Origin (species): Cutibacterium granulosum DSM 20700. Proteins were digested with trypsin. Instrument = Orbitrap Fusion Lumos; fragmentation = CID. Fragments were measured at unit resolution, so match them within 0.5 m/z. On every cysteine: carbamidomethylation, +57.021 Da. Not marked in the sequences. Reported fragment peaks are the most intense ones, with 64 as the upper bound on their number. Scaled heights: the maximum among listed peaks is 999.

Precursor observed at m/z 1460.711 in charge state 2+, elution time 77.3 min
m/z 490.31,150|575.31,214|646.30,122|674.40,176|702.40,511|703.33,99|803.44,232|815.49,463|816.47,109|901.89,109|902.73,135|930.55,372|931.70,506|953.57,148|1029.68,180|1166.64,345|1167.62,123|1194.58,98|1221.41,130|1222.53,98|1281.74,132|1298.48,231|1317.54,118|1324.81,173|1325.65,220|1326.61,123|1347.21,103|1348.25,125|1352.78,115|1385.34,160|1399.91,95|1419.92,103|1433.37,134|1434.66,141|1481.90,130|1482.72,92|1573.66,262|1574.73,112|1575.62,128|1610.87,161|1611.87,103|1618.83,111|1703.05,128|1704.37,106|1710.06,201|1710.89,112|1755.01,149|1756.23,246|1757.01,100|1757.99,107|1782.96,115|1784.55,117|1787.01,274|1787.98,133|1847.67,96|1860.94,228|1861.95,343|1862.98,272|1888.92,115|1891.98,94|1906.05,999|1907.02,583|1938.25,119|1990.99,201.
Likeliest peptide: (-17.03)-QTSFAGVEVLPVVEEADHVDIPDSDLR (very high, 99%)
Modified residues: cyclisation to pyroglutamate on the N-terminus | Chemical formula: C128H198N32O46 | Share of listed intensity explained: 49% | Cleavages seen: 14 of 26 | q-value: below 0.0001 | Protein: Peptide chain release factor 2 (prfB, A0A9X5LTY6) | Residues whose order the peaks leave open: Q1-G6, V9-L10, P11-V13, P22-D23, S24-R27
Fragment assignments:
m/z 490.31,150 (y4)|575.31,214 (b6)|646.30,122 (a7)|674.40,176 (b7)|702.40,511 (y6)|703.33,99 (y6 iso1)|803.44,232 (b8)|815.49,463 (y7)|816.47,109 (y7 iso1)|901.89,109 (?)|902.73,135 (?)|930.55,372 (y8)|931.70,506 (?)|953.57,148 (y17++)|1029.68,180 (y9)|1166.64,345 (y10)|1167.62,123 (y10 iso1)|1194.58,98 (?)|1221.41,130 (?)|1222.53,98 (?)|1281.74,132 (y11)|1298.48,231 (?)|1317.54,118 (?)|1324.81,173 (?)|1325.65,220 (?)|1326.61,123 (?)|1347.21,103 (?)|1348.25,125 (?)|1352.78,115 (y12)|1385.34,160 (?)|1399.91,95 (?)|1419.92,103 (?)|1433.37,134 (?)|1434.66,141 (?)|1481.90,130 (y13)|1482.72,92 (y13 iso1)|1573.66,262 (?)|1574.73,112 (?)|1575.62,128 (?)|1610.87,161 (y14)|1611.87,103 (y14 iso1)|1618.83,111 (?)|1703.05,128 (?)|1704.37,106 (?)|1710.06,201 (?)|1710.89,112 (?)|1755.01,149 (b17)|1756.23,246 (?)|1757.01,100 (?)|1757.99,107 (?)|1782.96,115 (?)|1784.55,117 (?)|1787.01,274 (?)|1787.98,133 (?)|1847.67,96 (?)|1860.94,228 (?)|1861.95,343 (?)|1862.98,272 (?)|1888.92,115 (?)|1891.98,94 (b18)|1906.05,999 (y17)|1907.02,583 (y17 iso1)|1938.25,119 (?)|1990.99,201 (b19).